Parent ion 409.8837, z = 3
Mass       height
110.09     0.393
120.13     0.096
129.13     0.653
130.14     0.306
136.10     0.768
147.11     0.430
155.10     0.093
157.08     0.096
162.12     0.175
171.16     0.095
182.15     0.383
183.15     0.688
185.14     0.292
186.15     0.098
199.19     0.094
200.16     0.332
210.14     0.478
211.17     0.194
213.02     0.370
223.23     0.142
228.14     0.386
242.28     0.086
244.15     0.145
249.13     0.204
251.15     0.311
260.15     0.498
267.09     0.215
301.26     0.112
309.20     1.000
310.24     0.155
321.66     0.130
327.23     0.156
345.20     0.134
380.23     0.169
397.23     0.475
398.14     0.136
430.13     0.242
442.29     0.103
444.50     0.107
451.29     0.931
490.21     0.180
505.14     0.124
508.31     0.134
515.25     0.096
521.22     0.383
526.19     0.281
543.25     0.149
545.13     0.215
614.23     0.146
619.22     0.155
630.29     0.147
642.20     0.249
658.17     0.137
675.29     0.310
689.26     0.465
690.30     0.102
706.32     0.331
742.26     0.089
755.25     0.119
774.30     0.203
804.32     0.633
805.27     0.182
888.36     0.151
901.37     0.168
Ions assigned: 147.11 is y1 +K, 260.15 is y2 +L, 397.23 is y3 +H, 199.19 is y3^2, 526.19 is y4 +E, 689.26 is y5 +Y, 345.20 is y5^2, 804.32 is y6 +D, 901.37 is y7 +P, 451.29 is y7^2, 228.14 is b2 +QV, 327.23 is b3 +V, 129.13 is y1-H2O, 380.23 is y3-NH3, 309.20 is b3-H2O, 200.16 is a2, 110.09 is imm(H), 136.10 is imm(Y), 398.14 is y3 13C, 690.30 is y5 13C, 805.27 is y6 13C
Peptide: QVVPDYEHLK
Match probability: 0.99
Alternative assignments: -
Modifications: none
Molecular formula: C56H86N14O17
Precursor error: -0.2 ppm
Bonds covered: 8 of 9
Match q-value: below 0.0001
Measured neutral mass: 1226.629 Da

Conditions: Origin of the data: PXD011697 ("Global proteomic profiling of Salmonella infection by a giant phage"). Sample source (organism): Salmonella phage SPN3US. The sample: material: cells; medium: M9CA medium with glucose. For digestion, trypsin was used. Acquisition was done on Orbitrap Fusion Lumos. MS2 resolution: low (0.5 m/z tolerance).